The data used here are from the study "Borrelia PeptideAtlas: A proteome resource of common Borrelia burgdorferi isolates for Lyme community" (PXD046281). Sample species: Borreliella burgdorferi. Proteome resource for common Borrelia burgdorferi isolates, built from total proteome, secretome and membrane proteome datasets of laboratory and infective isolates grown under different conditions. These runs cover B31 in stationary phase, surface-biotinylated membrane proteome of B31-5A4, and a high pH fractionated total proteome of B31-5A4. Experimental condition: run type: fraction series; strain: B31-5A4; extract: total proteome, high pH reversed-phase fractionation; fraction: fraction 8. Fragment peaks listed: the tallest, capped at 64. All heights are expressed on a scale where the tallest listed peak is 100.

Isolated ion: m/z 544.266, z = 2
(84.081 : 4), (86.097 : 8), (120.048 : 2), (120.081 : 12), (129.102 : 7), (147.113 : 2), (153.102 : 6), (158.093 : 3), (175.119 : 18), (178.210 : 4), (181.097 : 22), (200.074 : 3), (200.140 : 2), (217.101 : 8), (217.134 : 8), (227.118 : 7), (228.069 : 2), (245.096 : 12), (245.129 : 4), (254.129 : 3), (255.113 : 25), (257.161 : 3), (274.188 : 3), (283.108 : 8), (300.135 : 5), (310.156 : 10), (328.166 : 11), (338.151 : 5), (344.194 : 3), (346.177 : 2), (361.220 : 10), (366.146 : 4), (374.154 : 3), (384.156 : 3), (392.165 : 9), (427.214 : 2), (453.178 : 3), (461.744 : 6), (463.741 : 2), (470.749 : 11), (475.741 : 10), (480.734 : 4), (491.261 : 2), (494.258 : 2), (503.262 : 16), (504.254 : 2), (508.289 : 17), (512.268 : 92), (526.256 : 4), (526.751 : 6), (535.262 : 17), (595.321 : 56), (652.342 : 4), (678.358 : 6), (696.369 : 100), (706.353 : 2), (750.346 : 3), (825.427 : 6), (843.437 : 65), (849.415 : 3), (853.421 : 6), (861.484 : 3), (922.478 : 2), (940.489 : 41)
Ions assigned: y1 175.119, y2 274.188, y3 361.220, y4 508.289, y5 595.321, y6 696.369, y7 843.437, y8 940.489, y8++ 470.749, b2 245.096, b3 392.165, y1-NH3 158.093, y2-NH3 257.161, y3-NH3 344.194, y4-NH3 491.261, y6-H2O 678.358, y7-H2O 825.427, y8-H2O 922.478, y8-H2O++ 461.744, b2-CH4SO 181.097, b3-CH4SO 328.166, b3-H2O 374.154, b7-CH4SO 750.346, b8-CH4SO 849.415, a1 120.048, a2 217.101, precursor-CH4SO++ 512.268, precursor-H2O++ 535.262, PF-CO internal 217.134, PF internal 245.129, PFT internal 346.177, Imm-F 120.081
Best hit: M(+15.99)PFTSFSVR, 99%
Elemental formula: C49H74N12O14S; Theoretical neutral mass: 1086.5168 Da; Intensity explained: 76%; Cleavages seen: 8 of 8; Measured neutral mass: 1086.517 Da; Order not shown by the fragments: none